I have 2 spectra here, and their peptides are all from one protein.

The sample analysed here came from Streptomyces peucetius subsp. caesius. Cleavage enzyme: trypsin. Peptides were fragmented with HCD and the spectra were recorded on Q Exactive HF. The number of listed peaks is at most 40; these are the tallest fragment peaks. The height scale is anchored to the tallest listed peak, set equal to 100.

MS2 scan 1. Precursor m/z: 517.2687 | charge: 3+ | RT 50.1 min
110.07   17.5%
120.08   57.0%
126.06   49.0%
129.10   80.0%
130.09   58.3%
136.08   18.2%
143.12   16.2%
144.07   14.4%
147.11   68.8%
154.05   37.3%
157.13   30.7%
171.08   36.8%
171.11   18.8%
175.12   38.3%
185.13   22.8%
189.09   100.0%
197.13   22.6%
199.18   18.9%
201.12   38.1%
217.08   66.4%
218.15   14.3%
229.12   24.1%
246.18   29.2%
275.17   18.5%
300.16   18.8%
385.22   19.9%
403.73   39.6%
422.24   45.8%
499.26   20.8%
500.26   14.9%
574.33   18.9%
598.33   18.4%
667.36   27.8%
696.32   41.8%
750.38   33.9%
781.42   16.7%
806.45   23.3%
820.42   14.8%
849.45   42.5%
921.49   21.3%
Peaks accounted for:
- y1, 147.11
- y2, 218.15
- y3, 275.17
- y4, 422.24
- y7, 806.45
- y7++, 403.73
- y8, 921.49
- y10++, 574.33
- y12++, 667.36
- b2, 217.08
- y1-H2O, 129.10
- y1-NH3, 130.09
- y2-NH3, 201.12
- a2, 189.09
- int DL, 229.12
- int ADL, 300.16
- int DIR, 385.22
- imm. F, 120.08
Proposed sequence: SEADLLDIRN(+0.98)FGAK
Match confidence: 98%
Alternatives: nothing close

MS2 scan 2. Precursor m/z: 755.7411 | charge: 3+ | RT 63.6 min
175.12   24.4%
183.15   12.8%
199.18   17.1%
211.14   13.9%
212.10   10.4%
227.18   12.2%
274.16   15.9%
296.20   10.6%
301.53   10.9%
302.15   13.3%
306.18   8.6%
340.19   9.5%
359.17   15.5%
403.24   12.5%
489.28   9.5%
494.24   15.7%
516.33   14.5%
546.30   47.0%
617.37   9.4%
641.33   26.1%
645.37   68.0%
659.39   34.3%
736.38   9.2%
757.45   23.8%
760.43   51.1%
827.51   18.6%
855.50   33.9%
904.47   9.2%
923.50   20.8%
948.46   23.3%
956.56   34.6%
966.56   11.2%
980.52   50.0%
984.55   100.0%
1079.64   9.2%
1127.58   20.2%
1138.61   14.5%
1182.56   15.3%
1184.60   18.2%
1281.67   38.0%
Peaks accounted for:
- y1, 175.12
- y4, 489.28
- y5, 546.30
- y6, 659.39
- y7, 760.43
- y8, 923.50
- y9, 980.52
- y10, 1127.58
- y11, 1184.60
- y12, 1281.67
- y12++, 641.33
- b3, 403.24
- b4, 516.33
- b5, 645.37
- b7, 855.50
- b8, 984.55
- b10, 1138.61
- b8-H2O, 966.56
- a5, 617.37
- a7, 827.51
- a8, 956.56
- int PL-CO, 183.15
- int PL, 211.14
- int PGF, 302.15
- int IEP, 340.19
- int PGFG, 359.17
Proposed sequence: RFVIEPLEPGFGYTLGNSLR
Match confidence: 99%
Alternatives: nothing close

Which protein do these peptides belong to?
DNA-directed RNA polymerase subunit alpha (rpoA, A0ABY6IA33).

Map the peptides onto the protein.
RFVIEPLEPGFGYTLGNSLR (20-39), SEADLLDIRNFGAK (279-292).

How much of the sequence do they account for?
34 of the 340 residues, or 10%.